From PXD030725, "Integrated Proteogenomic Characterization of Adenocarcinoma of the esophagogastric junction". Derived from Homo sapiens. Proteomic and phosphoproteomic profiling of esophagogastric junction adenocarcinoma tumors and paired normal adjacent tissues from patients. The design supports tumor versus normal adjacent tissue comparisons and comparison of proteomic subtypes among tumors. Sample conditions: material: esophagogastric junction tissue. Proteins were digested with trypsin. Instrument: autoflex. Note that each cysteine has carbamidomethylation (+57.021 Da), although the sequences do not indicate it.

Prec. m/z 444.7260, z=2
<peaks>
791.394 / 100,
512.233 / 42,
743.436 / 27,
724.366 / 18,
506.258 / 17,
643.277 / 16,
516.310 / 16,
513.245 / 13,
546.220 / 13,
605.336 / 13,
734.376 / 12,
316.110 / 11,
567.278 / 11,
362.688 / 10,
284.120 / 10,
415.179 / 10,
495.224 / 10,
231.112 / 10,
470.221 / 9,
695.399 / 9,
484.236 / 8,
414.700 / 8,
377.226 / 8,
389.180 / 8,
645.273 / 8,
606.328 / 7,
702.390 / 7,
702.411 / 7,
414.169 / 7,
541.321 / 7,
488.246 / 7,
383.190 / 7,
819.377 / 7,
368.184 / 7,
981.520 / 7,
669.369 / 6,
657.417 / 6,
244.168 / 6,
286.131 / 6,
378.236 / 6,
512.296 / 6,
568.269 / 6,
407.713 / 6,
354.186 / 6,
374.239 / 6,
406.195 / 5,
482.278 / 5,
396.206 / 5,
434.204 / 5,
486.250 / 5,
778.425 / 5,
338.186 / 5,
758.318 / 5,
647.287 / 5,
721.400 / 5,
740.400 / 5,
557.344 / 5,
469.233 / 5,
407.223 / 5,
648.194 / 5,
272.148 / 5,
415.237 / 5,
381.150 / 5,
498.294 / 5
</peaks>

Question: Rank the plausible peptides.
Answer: PGEVEMVK (confidence 0.99)

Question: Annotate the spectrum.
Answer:
284.120,b(3)
377.226,y(3)
383.190,b(4)
396.206,y(7)^2+
415.179,GEVE internal
484.236,a(5)
488.246,y(4)-18
506.258,y(4)
512.233,b(5)
605.336,y(5)
643.277,b(6)
734.376,y(6)
791.394,y(7)

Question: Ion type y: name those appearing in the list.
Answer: y3, y4, y5, y6 and y7.